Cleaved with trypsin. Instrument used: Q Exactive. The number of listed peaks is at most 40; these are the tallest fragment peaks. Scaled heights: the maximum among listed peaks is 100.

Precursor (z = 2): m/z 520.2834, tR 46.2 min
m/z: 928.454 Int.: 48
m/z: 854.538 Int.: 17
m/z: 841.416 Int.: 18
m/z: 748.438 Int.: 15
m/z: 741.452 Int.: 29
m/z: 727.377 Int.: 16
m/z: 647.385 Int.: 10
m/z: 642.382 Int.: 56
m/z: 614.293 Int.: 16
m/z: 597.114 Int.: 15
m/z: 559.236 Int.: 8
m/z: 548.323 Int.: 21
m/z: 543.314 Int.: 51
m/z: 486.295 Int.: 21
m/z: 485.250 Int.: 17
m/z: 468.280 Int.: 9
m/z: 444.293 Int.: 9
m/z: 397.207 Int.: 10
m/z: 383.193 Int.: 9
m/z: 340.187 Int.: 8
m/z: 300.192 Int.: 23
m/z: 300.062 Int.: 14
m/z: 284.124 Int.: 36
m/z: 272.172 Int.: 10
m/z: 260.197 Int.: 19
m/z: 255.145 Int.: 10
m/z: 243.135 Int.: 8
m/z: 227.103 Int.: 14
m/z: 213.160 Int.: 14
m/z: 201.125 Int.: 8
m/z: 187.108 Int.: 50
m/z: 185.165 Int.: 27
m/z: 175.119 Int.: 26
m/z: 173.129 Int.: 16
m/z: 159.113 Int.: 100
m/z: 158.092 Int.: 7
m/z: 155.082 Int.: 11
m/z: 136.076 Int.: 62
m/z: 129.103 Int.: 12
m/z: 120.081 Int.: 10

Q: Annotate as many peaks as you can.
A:
m/z 175.119: y1 +R
m/z 272.172: y2 +P
m/z 548.323: y4 +YI
m/z 647.385: y5 +V
m/z 748.438: y6 +T
m/z 158.092: y1-17
m/z 255.145: y2-17
m/z 136.076: Y immonium

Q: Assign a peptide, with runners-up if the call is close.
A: AGYTVYIPR
Match confidence: 0.99
Lower-ranked matches: -
Looks chimeric with: SVIVVGPELK/2 at m/z 520.82, with b2 187.108, y2 260.197, b3 300.192, y4 486.295, y5 543.314, y6 642.382, y7 741.452, y8 854.538